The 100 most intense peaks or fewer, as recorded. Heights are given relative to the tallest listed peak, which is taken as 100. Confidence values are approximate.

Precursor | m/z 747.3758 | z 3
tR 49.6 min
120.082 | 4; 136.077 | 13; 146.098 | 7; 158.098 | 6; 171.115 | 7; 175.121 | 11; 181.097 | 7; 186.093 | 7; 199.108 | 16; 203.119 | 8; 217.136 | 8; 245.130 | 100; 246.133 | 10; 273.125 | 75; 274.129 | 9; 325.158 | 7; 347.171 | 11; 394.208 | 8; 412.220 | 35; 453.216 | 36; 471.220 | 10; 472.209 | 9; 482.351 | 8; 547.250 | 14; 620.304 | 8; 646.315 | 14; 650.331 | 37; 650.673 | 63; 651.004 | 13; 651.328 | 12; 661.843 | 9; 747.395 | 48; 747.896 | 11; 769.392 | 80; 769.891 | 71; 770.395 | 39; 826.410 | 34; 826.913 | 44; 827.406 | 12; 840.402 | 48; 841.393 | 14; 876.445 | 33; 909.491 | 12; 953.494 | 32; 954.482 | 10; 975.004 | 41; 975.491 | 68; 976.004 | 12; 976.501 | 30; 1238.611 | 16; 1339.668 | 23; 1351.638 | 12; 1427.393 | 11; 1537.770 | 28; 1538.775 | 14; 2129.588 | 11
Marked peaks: 120.082 [Imm-F]; 175.121 [y1]; 273.125 [y2-17]; 274.129 [y2-17 isotope]; 347.171 [y3]; 412.220 [PTVN internal]; 547.250 [y5]; 646.315 [y6]; 650.331 [y19^3]; 769.392 [y15^2]; 769.891 [y15^2 isotope]; 770.395 [y15^2 2nd isotope]; 826.410 [y16^2]; 826.913 [y16^2 isotope]; 840.402 [y8]; 953.494 [y9]; 975.004 [y19^2]; 1238.611 [y12]; 1339.668 [y13]; 1537.770 [y15]; 1538.775 [y15 isotope]
Best hit: [Carbamyl]-TFPTVNPTTGEVIGHVAEGDR
How sure: 99%
Other possibilities: n/a
PTMs: carbamylation on the N-terminus; Molecular formula: C96H150N28O34; Calculated mass: 2239.0869 Da; Error: +8.3 ppm; Protein: Aldehyde dehydrogenase X, mitochondrial (ALDH1B1, P30837); Protein positions: 53-73; Taxon: Homo sapiens; Observed mass: 2239.106 Da; Order not fixed by the main ion series: T1-F2, P3-V5, P7-T8, G10-V12, G14-H15, A17-E18, G19-D20

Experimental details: This sample is of Homo sapiens origin. Peptides were generated by digestion with trypsin. Ion dissociation was performed by HCD.